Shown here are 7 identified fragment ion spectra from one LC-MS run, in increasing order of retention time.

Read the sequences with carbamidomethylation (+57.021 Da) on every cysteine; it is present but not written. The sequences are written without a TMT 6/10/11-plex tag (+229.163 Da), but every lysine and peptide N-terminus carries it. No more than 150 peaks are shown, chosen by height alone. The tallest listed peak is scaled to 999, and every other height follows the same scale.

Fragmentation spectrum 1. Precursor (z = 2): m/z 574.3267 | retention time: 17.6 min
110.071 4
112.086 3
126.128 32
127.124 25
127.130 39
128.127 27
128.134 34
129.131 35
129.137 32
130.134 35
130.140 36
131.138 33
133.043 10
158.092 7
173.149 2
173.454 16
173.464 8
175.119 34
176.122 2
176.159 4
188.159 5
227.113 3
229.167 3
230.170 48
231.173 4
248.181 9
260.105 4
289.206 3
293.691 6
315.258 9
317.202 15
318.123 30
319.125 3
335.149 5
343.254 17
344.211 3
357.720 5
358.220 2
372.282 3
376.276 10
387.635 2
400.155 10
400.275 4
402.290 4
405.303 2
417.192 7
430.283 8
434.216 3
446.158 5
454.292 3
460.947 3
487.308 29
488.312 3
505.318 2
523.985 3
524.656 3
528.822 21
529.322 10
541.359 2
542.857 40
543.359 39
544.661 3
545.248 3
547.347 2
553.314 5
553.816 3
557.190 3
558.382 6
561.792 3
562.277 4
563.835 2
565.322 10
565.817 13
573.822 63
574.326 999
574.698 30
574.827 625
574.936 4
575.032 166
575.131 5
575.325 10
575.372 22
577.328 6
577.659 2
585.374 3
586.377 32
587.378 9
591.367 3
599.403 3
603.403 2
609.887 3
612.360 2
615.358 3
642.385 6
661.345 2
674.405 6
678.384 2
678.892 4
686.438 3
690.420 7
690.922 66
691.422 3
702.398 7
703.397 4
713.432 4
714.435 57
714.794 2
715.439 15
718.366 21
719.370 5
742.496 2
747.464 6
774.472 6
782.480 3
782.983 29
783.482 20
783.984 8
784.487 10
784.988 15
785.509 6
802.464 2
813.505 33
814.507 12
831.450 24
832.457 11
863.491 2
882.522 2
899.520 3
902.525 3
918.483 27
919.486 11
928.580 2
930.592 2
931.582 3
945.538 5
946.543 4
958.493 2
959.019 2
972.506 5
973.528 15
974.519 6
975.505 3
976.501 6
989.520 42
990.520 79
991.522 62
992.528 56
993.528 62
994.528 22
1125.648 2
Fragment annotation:
ion	m/z
y1 +R	175.119
y2 +C	335.149
y3 +V	434.216
y4 +Q	562.277
y5 +V	661.345
y6 +G	718.366
y7 +L	831.450
b1 +S	317.202
b2 +L	430.283
b3 +G	487.308
b4 +V	586.377
b5 +Q	714.435
b6 +V	813.505
b7 +C	973.528
y1-17	158.092
y2-17	318.123
y3-17	417.192
y4-17	545.248
a1	289.206
a2	402.290
a4	558.382
a5	686.438
a6	785.509
a7	945.538
precursor-18^2	565.322
precursor-17^2	565.817
precursor^2	574.326
imm R-17	112.086
imm C(cam)	133.043
intact tag	230.170
reporter ion	126.128
reporter ion	127.124
reporter ion	127.130
reporter ion	128.127
reporter ion	128.134
reporter ion	129.131
reporter ion	129.137
reporter ion	130.134
reporter ion	130.140
reporter ion	131.138
y1 iso1	176.122
intact tag iso1	231.173
y2-17 iso1	319.125
b3 iso1	488.312
precursor^2 iso1	574.827
b4 iso1	587.378
b5 iso1	715.439
y6 iso1	719.370
b6 iso1	814.507
y7 iso1	832.457
a7 iso1	946.543
Interpretation: SLGVQVCR
Estimated confidence: 0.99
Modified residues: only the fixed ones | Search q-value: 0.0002 | Residues the ladder does not order: none

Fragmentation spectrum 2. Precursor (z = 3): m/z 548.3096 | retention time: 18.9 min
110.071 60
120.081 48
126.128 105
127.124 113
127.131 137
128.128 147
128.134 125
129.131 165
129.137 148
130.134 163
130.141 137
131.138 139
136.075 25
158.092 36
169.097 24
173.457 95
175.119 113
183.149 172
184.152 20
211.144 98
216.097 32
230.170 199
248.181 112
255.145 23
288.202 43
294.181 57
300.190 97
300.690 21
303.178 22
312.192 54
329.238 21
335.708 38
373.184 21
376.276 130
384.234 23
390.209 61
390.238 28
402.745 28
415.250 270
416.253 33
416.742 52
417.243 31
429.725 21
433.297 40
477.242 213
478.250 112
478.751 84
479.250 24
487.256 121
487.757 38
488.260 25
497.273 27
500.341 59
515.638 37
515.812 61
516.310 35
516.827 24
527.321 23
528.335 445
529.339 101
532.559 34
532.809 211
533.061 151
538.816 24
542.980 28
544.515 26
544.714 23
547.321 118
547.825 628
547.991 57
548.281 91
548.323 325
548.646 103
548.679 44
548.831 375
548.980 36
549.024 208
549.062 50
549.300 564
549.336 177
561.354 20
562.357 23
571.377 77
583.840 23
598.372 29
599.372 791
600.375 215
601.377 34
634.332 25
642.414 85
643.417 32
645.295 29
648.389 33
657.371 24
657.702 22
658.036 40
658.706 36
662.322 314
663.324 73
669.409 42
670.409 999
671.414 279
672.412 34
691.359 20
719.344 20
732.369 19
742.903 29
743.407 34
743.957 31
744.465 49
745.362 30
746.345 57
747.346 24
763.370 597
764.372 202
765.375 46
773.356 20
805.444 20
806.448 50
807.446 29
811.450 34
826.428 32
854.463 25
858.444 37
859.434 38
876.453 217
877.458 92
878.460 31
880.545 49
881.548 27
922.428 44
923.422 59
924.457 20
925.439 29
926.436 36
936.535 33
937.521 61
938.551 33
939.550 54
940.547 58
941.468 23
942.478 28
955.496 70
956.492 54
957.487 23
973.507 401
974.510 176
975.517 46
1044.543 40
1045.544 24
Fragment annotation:
ion	m/z
y1 +R	175.119
y2 +Q	303.178
y3 +S	390.209
y4 +S	477.242
y6 +NA	662.322
y7 +T	763.370
y8 +L	876.453
y9 +P	973.507
y9^2	487.256
y10 +A	1044.543
b2 +GQ	415.250
b3 +L	528.335
b4 +A	599.372
b5 +A	670.409
b7 +PL	880.545
y1-17	158.092
y3-17	373.184
y6-17	645.295
y7-18	745.362
y7-17	746.345
y8-18	858.444
y8-17	859.434
y8-18^2	429.725
y9-18	955.496
a3	500.341
a4	571.377
a5	642.414
internal-AP	169.097
internal-PL-28	183.149
internal-PL	211.144
internal-TN	216.097
internal-PLT-18	294.181
internal-PLT	312.192
internal-PLTNA	497.273
intact tag	230.170
reporter ion	126.128
reporter ion	127.124
reporter ion	127.131
reporter ion	128.128
reporter ion	128.134
reporter ion	129.131
reporter ion	129.137
reporter ion	130.134
reporter ion	130.141
reporter ion	131.138
internal-PL-28 iso1	184.152
b2 iso1	416.253
y9^2 iso1	487.757
y9^2 iso2	488.260
b3 iso1	529.339
b4 iso1	600.375
b4 iso2	601.377
a5 iso1	643.417
y6 iso1	663.324
b5 iso1	671.414
b5 iso2	672.412
y7-17 iso1	747.346
y7 iso1	764.372
y7 iso2	765.375
y8 iso1	877.458
y8 iso2	878.460
b7 iso1	881.548
y9-18 iso1	956.492
y9 iso1	974.510
y9 iso2	975.517
y10 iso1	1045.544
Interpretation: GQLAAPLTNASSQR
Estimated confidence: 0.99
Modified residues: only the fixed ones | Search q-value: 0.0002 | Residues the ladder does not order: G1-Q2, N9-A10

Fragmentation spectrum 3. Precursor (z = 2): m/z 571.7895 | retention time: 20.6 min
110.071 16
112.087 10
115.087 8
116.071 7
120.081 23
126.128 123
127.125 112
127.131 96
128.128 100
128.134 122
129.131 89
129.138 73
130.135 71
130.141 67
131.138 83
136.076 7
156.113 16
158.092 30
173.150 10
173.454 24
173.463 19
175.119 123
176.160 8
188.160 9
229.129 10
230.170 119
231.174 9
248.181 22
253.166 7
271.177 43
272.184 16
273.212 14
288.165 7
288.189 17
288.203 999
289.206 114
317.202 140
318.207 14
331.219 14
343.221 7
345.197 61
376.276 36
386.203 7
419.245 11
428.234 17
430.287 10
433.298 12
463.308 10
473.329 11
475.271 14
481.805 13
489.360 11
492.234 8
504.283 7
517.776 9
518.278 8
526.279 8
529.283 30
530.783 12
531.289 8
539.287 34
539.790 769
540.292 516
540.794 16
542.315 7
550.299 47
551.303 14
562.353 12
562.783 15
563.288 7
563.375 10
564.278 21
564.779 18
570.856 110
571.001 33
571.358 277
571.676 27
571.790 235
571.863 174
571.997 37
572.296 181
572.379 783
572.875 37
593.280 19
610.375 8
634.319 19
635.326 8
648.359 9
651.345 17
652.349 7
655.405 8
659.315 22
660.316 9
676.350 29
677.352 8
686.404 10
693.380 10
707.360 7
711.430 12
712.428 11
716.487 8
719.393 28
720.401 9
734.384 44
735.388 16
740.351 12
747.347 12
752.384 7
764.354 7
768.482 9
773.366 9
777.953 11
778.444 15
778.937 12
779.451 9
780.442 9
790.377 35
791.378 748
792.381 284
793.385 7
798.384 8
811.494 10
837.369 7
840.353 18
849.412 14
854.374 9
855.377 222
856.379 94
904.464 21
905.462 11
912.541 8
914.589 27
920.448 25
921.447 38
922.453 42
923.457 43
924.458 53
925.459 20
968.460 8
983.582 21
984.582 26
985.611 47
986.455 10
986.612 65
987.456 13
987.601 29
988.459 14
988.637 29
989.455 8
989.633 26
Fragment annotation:
ion	m/z
y1 +R	175.119
y2 +L	288.203
y4 +FD	550.299
y5 +T	651.345
y6 +M(ox)	798.384
b1 +D	345.197
b2 +M(ox)	492.234
b3 +T	593.280
b4 +F	740.351
b5 +D	855.377
b6 +L	968.460
y1-17	158.092
y2-17	271.177
y3-17	386.203
y5-17	634.319
y6-64	734.384
b2-64	428.234
b3-64	529.283
b4-64	676.350
b5-64	791.378
b5-18	837.369
b6-64	904.464
a1	317.202
precursor-64^2	539.790
precursor-18^2	562.783
precursor^2	571.790
imm R-17	112.087
imm F	120.081
intact tag	230.170
reporter ion	126.128
reporter ion	127.125
reporter ion	127.131
reporter ion	128.128
reporter ion	128.134
reporter ion	129.131
reporter ion	129.138
reporter ion	130.135
reporter ion	130.141
reporter ion	131.138
intact tag iso1	231.174
y2 iso1	289.206
a1 iso1	318.207
precursor-64^2 iso1	540.292
precursor-64^2 iso2	540.794
y4 iso1	551.303
precursor-18^2 iso1	563.288
precursor^2 iso1	572.296
y5-17 iso1	635.326
y5 iso1	652.349
b4-64 iso1	677.352
y6-64 iso1	735.388
b5-64 iso1	792.381
b5-64 iso2	793.385
b5 iso1	856.379
b6-64 iso1	905.462
Interpretation: DM(ox)TFDLR
Estimated confidence: 0.99
Modified residues: oxidation on M2 | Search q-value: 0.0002 | Residues the ladder does not order: none

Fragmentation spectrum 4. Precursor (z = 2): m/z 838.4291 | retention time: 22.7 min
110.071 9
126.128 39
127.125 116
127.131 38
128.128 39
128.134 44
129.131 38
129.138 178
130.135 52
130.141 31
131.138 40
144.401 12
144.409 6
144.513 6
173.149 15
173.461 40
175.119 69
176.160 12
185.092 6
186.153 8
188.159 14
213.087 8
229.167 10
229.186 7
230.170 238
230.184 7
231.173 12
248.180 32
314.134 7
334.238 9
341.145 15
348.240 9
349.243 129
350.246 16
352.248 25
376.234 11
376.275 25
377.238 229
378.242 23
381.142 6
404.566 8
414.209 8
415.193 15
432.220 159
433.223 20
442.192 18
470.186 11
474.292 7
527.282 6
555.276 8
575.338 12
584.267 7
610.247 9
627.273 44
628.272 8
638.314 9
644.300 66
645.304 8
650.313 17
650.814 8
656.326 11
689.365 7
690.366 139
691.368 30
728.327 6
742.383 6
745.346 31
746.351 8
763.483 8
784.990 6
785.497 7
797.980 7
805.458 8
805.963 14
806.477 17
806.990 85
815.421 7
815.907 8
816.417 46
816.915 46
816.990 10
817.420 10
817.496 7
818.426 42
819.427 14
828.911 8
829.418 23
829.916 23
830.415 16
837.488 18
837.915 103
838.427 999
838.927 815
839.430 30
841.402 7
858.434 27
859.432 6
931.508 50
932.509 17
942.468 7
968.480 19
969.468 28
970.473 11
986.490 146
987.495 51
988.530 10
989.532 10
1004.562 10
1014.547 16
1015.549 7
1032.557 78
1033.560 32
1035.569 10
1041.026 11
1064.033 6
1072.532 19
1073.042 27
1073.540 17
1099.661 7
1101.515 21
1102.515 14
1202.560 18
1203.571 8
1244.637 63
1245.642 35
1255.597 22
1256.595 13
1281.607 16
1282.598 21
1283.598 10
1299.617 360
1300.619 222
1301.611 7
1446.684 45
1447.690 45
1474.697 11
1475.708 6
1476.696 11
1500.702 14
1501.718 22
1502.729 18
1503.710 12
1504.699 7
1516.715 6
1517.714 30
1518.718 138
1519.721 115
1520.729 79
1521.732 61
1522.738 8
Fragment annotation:
ion	m/z
y1 +R	175.119
y3 +QE	432.220
y5 +PD	644.300
y6 +T	745.346
y7 +L	858.434
y8 +Q	986.490
y9 +D	1101.515
y10 +T	1202.560
y11 +P	1299.617
y11^2	650.313
b1 +F	377.238
b2 +P	474.292
b3 +T	575.338
b4 +D	690.366
b5 +Q	818.426
b6 +L	931.508
b7 +T	1032.557
b9 +PD	1244.637
y3-18	414.209
y3-17	415.193
y5-17	627.273
y6-17	728.327
y7-17	841.402
y8-18	968.480
y8-17	969.468
y11-18	1281.607
y11-17	1282.598
b7-18	1014.547
a1	349.243
a7	1004.562
precursor-18^2	829.418
precursor^2	838.427
internal-PD-28	185.092
internal-PD	213.087
internal-PTD	314.134
internal-PDQ	341.145
internal-PTDQ	442.192
internal-PDQE	470.186
internal-PTDQL	555.276
internal-PTDQLT	656.326
intact tag	230.170
reporter ion	126.128
reporter ion	127.125
reporter ion	127.131
reporter ion	128.128
reporter ion	128.134
reporter ion	129.131
reporter ion	129.138
reporter ion	130.135
reporter ion	130.141
reporter ion	131.138
intact tag iso1	231.173
a1 iso1	350.246
b1 iso1	378.242
y3 iso1	433.223
y5-17 iso1	628.272
y5 iso1	645.304
y11^2 iso1	650.814
b4 iso1	691.368
y6 iso1	746.351
b5 iso1	819.427
precursor-18^2 iso1	829.916
precursor-18^2 iso2	830.415
precursor^2 iso1	838.927
precursor^2 iso2	839.430
y7 iso1	859.432
b6 iso1	932.509
y8-17 iso1	970.473
y8 iso1	987.495
b7-18 iso1	1015.549
b7 iso1	1033.560
y9 iso1	1102.515
y10 iso1	1203.571
b9 iso1	1245.642
y11-17 iso1	1283.598
y11 iso1	1300.619
Interpretation: FPTDQLTPDQER
Estimated confidence: 0.99
Modified residues: only the fixed ones | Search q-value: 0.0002 | Residues the ladder does not order: P8-D9, Q10-E11

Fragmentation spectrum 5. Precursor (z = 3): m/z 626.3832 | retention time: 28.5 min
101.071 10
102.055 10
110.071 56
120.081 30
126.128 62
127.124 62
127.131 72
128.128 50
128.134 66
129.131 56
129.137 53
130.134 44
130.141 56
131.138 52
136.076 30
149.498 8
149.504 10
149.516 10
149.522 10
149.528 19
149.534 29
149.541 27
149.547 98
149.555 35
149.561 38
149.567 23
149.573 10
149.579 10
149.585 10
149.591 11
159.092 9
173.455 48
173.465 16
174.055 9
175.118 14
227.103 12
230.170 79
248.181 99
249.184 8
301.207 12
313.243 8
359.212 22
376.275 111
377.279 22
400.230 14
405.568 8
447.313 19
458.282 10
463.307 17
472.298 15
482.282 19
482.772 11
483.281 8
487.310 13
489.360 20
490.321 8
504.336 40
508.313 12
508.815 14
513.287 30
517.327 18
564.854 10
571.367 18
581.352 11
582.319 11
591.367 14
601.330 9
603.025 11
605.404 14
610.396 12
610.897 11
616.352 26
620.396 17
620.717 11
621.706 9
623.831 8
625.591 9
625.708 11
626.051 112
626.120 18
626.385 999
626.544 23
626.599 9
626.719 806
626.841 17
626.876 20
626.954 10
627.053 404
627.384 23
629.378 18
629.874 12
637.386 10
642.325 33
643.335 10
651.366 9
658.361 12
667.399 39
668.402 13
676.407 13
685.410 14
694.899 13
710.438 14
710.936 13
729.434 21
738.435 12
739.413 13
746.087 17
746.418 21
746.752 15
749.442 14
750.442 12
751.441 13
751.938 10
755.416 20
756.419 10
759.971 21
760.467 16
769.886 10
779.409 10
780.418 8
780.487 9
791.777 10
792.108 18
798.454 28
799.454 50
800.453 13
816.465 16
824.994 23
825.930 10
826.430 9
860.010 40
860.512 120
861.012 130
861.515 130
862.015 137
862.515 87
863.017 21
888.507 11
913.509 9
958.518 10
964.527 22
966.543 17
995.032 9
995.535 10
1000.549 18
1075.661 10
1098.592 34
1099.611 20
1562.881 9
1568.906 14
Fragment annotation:
ion	m/z
y1 +K	376.275
y2 +L	489.360
y3 +M	620.396
y4 +E	749.442
y6^2 +KL	610.396
y8^2 +AE	710.438
y9^2 +V	759.971
b1 +E	359.212
b2 +V	458.282
b4 +AE	658.361
b5^2 +K	508.313
b6^2 +L	564.854
b7^2 +E	629.378
b8^2 +M	694.899
b9^2 +L	751.441
precursor^3	626.385
imm E	102.055
intact tag	230.170
reporter ion	126.128
reporter ion	127.124
reporter ion	127.131
reporter ion	128.128
reporter ion	128.134
reporter ion	129.131
reporter ion	129.137
reporter ion	130.134
reporter ion	130.141
reporter ion	131.138
y1 iso1	377.279
b5^2 iso1	508.815
y6^2 iso1	610.897
precursor^3 iso1	626.719
b7^2 iso1	629.874
y8^2 iso1	710.936
y4 iso1	750.442
b9^2 iso1	751.938
y9^2 iso1	760.467
Interpretation: EVAEKLEMLK
Estimated confidence: 0.99
Modified residues: only the fixed ones | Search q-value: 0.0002 | Residues the ladder does not order: A3-E4

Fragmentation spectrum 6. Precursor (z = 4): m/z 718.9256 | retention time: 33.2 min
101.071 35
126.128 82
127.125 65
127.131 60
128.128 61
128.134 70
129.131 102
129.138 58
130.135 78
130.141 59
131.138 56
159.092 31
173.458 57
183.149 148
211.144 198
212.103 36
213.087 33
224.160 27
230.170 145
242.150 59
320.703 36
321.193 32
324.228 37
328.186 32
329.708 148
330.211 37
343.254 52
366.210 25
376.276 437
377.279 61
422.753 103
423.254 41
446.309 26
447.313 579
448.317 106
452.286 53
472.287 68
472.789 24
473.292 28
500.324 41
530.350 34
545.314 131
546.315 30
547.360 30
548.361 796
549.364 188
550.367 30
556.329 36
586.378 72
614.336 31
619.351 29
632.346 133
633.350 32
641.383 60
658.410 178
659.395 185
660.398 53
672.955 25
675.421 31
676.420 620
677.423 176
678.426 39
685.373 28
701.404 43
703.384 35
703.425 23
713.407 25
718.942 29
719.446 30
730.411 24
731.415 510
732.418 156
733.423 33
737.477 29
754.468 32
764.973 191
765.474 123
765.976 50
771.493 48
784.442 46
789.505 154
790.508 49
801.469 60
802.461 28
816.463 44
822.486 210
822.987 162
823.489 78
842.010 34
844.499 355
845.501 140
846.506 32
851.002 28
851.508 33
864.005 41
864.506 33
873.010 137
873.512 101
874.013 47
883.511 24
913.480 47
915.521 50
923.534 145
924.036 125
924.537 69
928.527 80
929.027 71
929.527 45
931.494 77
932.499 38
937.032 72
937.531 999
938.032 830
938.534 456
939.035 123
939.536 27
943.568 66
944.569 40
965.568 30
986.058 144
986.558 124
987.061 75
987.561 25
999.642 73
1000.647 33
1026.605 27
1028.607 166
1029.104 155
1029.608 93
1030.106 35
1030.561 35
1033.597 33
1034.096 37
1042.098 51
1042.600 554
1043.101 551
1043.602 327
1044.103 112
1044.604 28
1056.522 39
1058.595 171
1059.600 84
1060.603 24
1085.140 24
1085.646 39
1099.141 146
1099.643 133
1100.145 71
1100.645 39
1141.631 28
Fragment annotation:
ion	m/z
y1 +K	376.276
y2 +A	447.313
y2^2	224.160
y3 +T	548.361
y4 +Q	676.420
y5 +I	789.505
y7 +PL	999.642
y7^2	500.324
y11^2	851.508
y13^2 +DI	965.568
b1 +I	343.254
b3 +SD	545.314
b4 +S	632.346
b5 +V	731.415
b6 +L	844.499
b7 +V	943.568
b8 +D	1058.595
b10^2 +IK	764.973
b11^2 +D	822.486
b12^2 +T	873.010
b13^2 +E	937.531
b14^2 +P	986.058
b15^2 +L	1042.600
b16^2 +I	1099.141
y3-18	530.350
y4-18	658.410
y4-17	659.395
y4-18^2	329.708
y5-18	771.493
y8-17^2	556.329
b4-18	614.336
b5-18	713.407
b12-18^2	864.005
b13-18^2	928.527
b15-18^2	1033.597
internal-PL-28	183.149
internal-PL	211.144
internal-IQ	242.150
internal-PLI	324.228
internal-LVD	328.186
internal-PLIQ	452.286
internal-KD	473.292
internal-DIK	586.378
internal-DIKD	701.404
internal-KDTE	703.384
imm Q	101.071
intact tag	230.170
reporter ion	126.128
reporter ion	127.125
reporter ion	127.131
reporter ion	128.128
reporter ion	128.134
reporter ion	129.131
reporter ion	129.138
reporter ion	130.135
reporter ion	130.141
reporter ion	131.138
y4-18^2 iso1	330.211
y1 iso1	377.279
y2 iso1	448.317
b3 iso1	546.315
y3 iso1	549.364
y3 iso2	550.367
b4 iso1	633.350
y4-17 iso1	660.398
y4 iso1	677.423
y4 iso2	678.426
b5 iso1	732.418
b5 iso2	733.423
b10^2 iso1	765.474
b10^2 iso2	765.976
y5 iso1	790.508
b11^2 iso1	822.987
b11^2 iso2	823.489
b6 iso1	845.501
b6 iso2	846.506
b12-18^2 iso1	864.506
b12^2 iso1	873.512
b12^2 iso2	874.013
b13-18^2 iso1	929.027
b13-18^2 iso2	929.527
b13^2 iso1	938.032
b13^2 iso2	938.534
b13^2 iso3	939.035
b7 iso1	944.569
b14^2 iso1	986.558
b14^2 iso2	987.061
b14^2 iso3	987.561
y7 iso1	1000.647
b15-18^2 iso1	1034.096
b15^2 iso1	1043.101
b15^2 iso2	1043.602
b15^2 iso3	1044.103
b8 iso1	1059.600
b8 iso2	1060.603
b16^2 iso1	1099.643
b16^2 iso2	1100.145
b16^2 iso3	1100.645
Interpretation: ISDSVLVDIKDTEPLIQTAK
Estimated confidence: 0.99
Modified residues: only the fixed ones | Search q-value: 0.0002 | Residues the ladder does not order: S2-D3

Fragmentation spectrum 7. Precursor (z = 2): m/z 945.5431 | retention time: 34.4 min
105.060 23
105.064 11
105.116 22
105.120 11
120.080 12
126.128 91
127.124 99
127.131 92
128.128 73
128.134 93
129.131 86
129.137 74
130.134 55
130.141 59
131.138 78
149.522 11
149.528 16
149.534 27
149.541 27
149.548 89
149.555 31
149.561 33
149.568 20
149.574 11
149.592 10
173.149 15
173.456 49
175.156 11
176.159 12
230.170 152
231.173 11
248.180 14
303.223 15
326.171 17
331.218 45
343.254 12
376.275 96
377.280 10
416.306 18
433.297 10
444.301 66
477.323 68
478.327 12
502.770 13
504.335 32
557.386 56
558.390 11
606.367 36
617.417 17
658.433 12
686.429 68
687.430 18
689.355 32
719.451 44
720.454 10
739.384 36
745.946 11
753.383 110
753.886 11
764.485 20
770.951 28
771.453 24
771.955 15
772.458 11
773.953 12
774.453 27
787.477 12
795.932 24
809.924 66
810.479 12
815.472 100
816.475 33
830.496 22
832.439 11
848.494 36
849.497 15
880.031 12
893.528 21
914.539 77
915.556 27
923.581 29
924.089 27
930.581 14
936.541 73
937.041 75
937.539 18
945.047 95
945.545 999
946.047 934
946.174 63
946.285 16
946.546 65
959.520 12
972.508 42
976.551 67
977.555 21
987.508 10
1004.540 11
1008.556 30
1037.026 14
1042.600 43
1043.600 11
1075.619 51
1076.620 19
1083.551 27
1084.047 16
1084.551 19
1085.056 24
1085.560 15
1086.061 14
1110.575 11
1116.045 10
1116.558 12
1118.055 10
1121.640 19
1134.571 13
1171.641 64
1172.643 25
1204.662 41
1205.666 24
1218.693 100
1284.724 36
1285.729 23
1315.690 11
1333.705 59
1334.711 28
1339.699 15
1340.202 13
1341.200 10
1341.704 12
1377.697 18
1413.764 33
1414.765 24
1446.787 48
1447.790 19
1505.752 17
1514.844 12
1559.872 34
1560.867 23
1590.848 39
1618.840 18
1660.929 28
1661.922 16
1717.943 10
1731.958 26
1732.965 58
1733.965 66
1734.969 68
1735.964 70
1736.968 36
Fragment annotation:
ion	m/z
y1 +K	376.275
y2 +T	477.323
y3 +E	606.367
y4 +L	719.451
y5 +E	848.494
y6 +Q	976.551
y7 +V	1075.619
y8 +E	1204.662
y9 +E	1333.705
y10 +L	1446.787
y11 +L	1559.872
b1 +T	331.218
b2 +L	444.301
b3 +L	557.386
b4 +E	686.429
b5 +E	815.472
b6 +V	914.539
b7 +Q	1042.600
b8 +E	1171.641
b9 +L	1284.724
b10 +E	1413.764
y6-17	959.520
y9-18	1315.690
a1	303.223
a2	416.306
a4	658.433
a5	787.477
precursor-18^2	936.541
precursor^2	945.545
intact tag	230.170
reporter ion	126.128
reporter ion	127.124
reporter ion	127.131
reporter ion	128.128
reporter ion	128.134
reporter ion	129.131
reporter ion	129.137
reporter ion	130.134
reporter ion	130.141
reporter ion	131.138
intact tag iso1	231.173
y1 iso1	377.280
y2 iso1	478.327
b3 iso1	558.390
b4 iso1	687.430
y4 iso1	720.454
b5 iso1	816.475
y5 iso1	849.497
precursor-18^2 iso1	937.041
precursor-18^2 iso2	937.539
precursor^2 iso1	946.047
precursor^2 iso2	946.546
y6 iso1	977.555
b7 iso1	1043.600
y7 iso1	1076.620
b8 iso1	1172.643
y8 iso1	1205.666
b9 iso1	1285.729
y9 iso1	1334.711
b10 iso1	1414.765
y10 iso1	1447.790
y11 iso1	1560.867
Interpretation: TLLEEVQELETK
Estimated confidence: 0.99
Modified residues: only the fixed ones | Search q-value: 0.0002 | Residues the ladder does not order: none
Looks chimeric with: INDRFEFPEQLPLDEFLQK (3+, m/z 946.18): y2 504.335, y3 617.417, y4 764.485, y5 893.528, b6 1004.540, y6 1008.556, y7 1121.640, y8 1218.693, b9 1377.697, b10 1505.752, b11 1618.840

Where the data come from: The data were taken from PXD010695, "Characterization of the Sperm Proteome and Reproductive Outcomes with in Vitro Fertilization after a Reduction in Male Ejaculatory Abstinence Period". Biological source: Homo sapiens. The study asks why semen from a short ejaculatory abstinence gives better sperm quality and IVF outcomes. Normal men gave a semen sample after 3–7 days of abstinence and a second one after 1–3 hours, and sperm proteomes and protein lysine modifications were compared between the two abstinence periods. Sample conditions: material: sperm from semen; clinical group: normal. The protease here was trypsin. Setup: Orbitrap Fusion, HCD.